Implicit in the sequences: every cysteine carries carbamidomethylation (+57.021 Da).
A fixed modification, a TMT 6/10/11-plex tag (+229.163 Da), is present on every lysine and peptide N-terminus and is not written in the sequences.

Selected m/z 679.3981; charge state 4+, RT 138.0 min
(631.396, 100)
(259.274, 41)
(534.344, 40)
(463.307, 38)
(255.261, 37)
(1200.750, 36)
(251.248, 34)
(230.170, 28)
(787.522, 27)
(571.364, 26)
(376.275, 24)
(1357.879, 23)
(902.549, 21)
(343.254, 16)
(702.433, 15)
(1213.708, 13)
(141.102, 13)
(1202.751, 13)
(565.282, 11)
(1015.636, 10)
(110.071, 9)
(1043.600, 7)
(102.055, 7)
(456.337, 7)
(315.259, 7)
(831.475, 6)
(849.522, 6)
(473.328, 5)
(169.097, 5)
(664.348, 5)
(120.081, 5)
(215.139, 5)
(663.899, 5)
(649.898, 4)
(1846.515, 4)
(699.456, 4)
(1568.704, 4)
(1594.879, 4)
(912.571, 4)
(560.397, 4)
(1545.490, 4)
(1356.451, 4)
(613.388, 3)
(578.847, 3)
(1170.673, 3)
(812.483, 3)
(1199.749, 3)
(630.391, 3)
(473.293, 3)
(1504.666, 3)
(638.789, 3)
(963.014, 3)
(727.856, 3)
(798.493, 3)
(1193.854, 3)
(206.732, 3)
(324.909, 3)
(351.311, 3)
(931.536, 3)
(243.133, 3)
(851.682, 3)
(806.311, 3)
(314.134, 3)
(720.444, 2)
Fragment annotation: {"376.28": "y1", "463.31": "y2", "534.34": "y3", "631.40": "y4", "702.43": "y5", "831.48": "y6", "849.52": "b3", "1043.60": "b5", "578.85": "b6++", "1213.71": "b7", "663.90": "b8++", "720.44": "b9++", "613.39": "y4-H2O", "812.48": "b11-H2O++", "102.06": "imm E", "110.07": "imm H", "120.08": "imm F", "230.17": "tag ion"}
Best hit: FKDGHIGILTTELEAPASK - 0.99
Theoretical neutral mass: 2713.5623 Da
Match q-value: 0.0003
Source protein: Sperm-associated antigen 8 (MGAL_10B089814, A0A8B6HUQ2)
Protein positions: 50-68
Organism: Mytilus galloprovincialis
Precursor neutral mass: 2713.563 Da
Order taken from the database: F1-D3, G4-H5, T10-L13

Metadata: Sample organism: Mytilus galloprovincialis. Recorded for this sample: run type: fraction series; material: gills; mixed conditions: control, solvent control (acetone) and TDCPP 10 µg/L at 7 and 28 days; extract: high pH reversed-phase peptide fraction; fraction: fraction 6. Proteolytic enzyme: trypsin. The measurements were made on LTQ Orbitrap Elite.